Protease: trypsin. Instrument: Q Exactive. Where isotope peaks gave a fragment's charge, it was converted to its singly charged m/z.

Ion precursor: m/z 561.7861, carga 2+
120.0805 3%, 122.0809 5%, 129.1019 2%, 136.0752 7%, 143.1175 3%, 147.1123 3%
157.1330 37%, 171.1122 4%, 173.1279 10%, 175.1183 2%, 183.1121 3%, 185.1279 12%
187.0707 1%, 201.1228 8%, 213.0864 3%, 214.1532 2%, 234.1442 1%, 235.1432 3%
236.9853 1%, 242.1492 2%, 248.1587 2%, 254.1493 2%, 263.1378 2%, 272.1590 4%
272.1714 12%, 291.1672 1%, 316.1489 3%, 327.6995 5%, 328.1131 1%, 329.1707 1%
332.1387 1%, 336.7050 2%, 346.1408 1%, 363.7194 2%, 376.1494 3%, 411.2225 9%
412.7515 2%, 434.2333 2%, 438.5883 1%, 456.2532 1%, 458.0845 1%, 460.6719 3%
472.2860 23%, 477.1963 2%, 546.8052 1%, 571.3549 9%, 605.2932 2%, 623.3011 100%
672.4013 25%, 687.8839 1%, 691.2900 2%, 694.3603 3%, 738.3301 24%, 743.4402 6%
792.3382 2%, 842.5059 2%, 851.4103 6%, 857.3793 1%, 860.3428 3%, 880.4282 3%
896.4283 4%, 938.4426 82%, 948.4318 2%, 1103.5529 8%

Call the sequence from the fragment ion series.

Precursor neutral mass is 1121.558 Da (m/z 561.7861, charge state 2+).

From the C-terminus, the y series, with water plus one proton (19.018) as its origin:
y1 147.1123: +128.0945 = K
y2 248.1587: +101.0464 = T
y3 411.2225: +163.0638 = Y
y5 623.3011: +212.0786 = tentatively D + P, order unknown
y6 738.3301: +115.0290 = D
y7 851.4103: +113.0802 = L/I
y8 938.4426: +87.0323 = S
The whole peptide (MH+) lies 184.12 above the last y ion, matching tentatively A + L/I, order unknown

b series from the N-terminal end, starting value H+ (1.007):
b2 185.1279: +184.1206 = tentatively A + L/I, order unknown
b3 272.1590: +87.0311 = S

From these steps alone: <184.1206>SLD<212.0786>YTK. L stands for leucine or isoleucine, which have the same mass.

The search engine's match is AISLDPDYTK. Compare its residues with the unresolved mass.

184.1206 = AI (calculated 184.121)
212.0786 = PD (calculated 212.080)
Its calculated mass is 1121.560 Da, and the precursor gives 1121.558.

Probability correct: 0.99
What each peak is: [(129.10, "y1-H2O"), (136.08, "imm Y"), (147.11, "y1"), (157.13, "a2"), (173.13, "int(IS-CO)"), (183.11, "int(IS-H2O)"), (185.13, "b2"), (201.12, "int(IS)"), (213.09, "int(DP)"), (248.16, "y2"), (254.15, "b3-H2O"), (272.16, "b3"), (316.15, "int(SLD)"), (328.11, "int(DPD)"), (376.15, "int(PDY)"), (411.22, "y3"), (477.20, "int(PDYT)"), (605.29, "y5-H2O"), (623.30, "y5"), (738.33, "y6"), (851.41, "y7"), (938.44, "y8")]